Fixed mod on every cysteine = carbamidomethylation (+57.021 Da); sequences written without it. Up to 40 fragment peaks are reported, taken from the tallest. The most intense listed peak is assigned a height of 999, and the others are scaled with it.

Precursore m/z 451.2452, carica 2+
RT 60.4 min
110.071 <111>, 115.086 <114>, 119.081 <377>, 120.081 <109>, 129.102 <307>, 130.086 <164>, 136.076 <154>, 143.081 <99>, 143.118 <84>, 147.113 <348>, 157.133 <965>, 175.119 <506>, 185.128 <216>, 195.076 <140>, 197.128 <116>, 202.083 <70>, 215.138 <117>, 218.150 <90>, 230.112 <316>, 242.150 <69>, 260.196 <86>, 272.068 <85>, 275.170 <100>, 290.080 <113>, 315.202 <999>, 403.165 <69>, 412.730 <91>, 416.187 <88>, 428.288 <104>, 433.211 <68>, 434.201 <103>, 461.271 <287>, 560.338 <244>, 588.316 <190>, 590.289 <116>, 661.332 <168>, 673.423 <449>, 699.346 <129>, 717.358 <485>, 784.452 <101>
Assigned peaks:
129.102,y1-18
130.086,y1-17
147.113,y1
157.133,a2
185.128,b2
218.150,y2
272.068,internal EC-18
290.080,internal EC
315.202,y3
403.165,internal LEC
428.288,y4
588.316,y5
699.346,y6-18
717.358,y6
Peptide call: ALECLPAK, probability 99%
Mods: only the fixed ones
Precursor mass error: +2.2 ppm
Share of listed intensity explained: 50%
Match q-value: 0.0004
Taxon: Mus musculus
Neutral mass: 900.476 Da

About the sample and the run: The sample originates from Mus musculus. The protease used was trypsin. Measured on Orbitrap Exploris 480 (HCD).